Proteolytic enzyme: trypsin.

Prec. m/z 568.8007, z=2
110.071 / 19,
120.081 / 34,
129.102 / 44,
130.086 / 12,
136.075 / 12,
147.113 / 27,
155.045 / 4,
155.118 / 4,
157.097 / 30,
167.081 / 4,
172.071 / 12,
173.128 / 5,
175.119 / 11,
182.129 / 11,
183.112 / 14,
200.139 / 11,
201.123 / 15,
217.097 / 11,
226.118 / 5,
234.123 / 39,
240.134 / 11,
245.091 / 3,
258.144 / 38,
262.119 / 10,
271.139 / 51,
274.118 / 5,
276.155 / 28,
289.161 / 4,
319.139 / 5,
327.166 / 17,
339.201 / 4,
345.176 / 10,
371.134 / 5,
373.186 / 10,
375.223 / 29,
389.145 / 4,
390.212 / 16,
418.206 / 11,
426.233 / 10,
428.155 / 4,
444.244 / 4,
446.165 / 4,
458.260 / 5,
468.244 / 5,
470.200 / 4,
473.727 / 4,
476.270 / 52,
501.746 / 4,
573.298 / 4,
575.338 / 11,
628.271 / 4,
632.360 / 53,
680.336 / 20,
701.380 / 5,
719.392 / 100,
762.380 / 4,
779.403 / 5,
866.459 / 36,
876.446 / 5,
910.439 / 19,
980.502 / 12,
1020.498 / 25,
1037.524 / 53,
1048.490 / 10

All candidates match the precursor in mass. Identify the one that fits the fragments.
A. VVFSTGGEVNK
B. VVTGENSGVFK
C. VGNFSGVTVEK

Option C: VGNFSGVTVEK.

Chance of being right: 0.99
Peak assignments: 147.113: y1+ | 276.155: y2+ | 375.223: y3+ | 476.270: y4+ | 575.338: y5+ | 632.360: y6+ | 719.392: y7+ | 866.459: y8+ | 980.502: y9+ | 1037.524: y10+ | 157.097: b2+ | 271.139: b3+ | 418.206: b4+ | 762.380: b8+ | 130.086: y1-NH3+ | 258.144: y2-H2O+ | 458.260: y4-H2O+ | 701.380: y7-H2O+ | 1020.498: y10-NH3+ | 129.102: a2+ | 390.212: a4+ | 172.071: int. GN | 173.128: int. VT-CO | 183.112: int. VT-H2O | 201.123: int. VT | 234.123: int. NF-CO | 262.119: int. NF | 319.139: int. GNF | 345.176: int. SGVT | 120.081: immonium F